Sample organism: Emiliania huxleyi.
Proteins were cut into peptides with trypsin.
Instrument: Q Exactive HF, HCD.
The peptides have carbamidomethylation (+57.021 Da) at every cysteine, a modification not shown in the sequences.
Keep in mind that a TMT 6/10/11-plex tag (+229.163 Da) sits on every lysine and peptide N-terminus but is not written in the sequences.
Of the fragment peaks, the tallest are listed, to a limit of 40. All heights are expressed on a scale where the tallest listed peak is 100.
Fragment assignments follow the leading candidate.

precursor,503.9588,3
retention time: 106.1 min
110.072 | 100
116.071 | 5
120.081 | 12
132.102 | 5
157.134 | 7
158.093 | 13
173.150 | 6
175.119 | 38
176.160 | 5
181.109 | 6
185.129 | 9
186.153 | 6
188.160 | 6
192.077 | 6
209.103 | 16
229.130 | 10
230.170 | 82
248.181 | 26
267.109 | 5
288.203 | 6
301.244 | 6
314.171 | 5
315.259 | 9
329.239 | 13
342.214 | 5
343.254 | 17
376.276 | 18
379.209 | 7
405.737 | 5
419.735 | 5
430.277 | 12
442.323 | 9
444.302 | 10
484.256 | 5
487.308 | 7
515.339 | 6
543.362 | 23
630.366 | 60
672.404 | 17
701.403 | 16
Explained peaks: y1 +R (175.119) | y4 +ALA (430.277) | y5 +L (543.362) | y6 +E (672.404) | b1 +L (343.254) | b2 +T (444.302) | b3 +A (515.339) | b4 +D (630.366) | b5 +A (701.403) | b6^2 +H (419.735) | b7^2 +E (484.256) | y1-NH3 (158.093) | y2-NH3 (229.130) | y3-NH3 (342.214) | a1 (315.259) | internal LA-CO (157.134) | internal AH-CO (181.109) | internal LA (185.129) | internal AH (209.103) | internal HE (267.109) | internal ELA (314.171) | H immonium (110.072) | cleaved tag (230.170)
Likeliest peptide: LTADAHELALAR - 0.99
Theoretical neutral mass: 1508.8514 Da; Explained intensity: 77%; Protein match: Pinin/SDK/MemA protein domain-containing protein (EHUX00137_LOCUS27949, A0A7S3SVZ7); Order not shown by the fragments: A9-A11